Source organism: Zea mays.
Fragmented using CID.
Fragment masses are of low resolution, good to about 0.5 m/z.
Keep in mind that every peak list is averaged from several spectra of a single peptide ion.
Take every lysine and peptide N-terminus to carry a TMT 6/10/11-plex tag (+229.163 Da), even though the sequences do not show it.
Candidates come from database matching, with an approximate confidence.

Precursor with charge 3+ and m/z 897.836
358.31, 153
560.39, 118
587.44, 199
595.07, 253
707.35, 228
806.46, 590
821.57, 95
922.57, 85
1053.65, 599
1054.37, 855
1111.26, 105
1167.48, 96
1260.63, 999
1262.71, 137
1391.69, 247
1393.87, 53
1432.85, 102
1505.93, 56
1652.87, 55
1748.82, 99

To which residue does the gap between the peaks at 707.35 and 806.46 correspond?
The interval measures 99.11 and matches valine (V), residue mass 99.07.

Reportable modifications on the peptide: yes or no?
Nope.

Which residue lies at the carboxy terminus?
Residue: arginine (R).

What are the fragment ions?
- 560.39: y5
- 707.35: y6
- 806.46: y7
- 1260.63: y11
- 1391.69: y12
- 1748.82: y15
- 1053.65: y16^2
- 1111.26: y17^2
- 1167.48: y18^2
- 358.31: b1
- 821.57: b10^2

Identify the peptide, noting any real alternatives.
QLDKPFLMPIEDVFSIQGR (99%)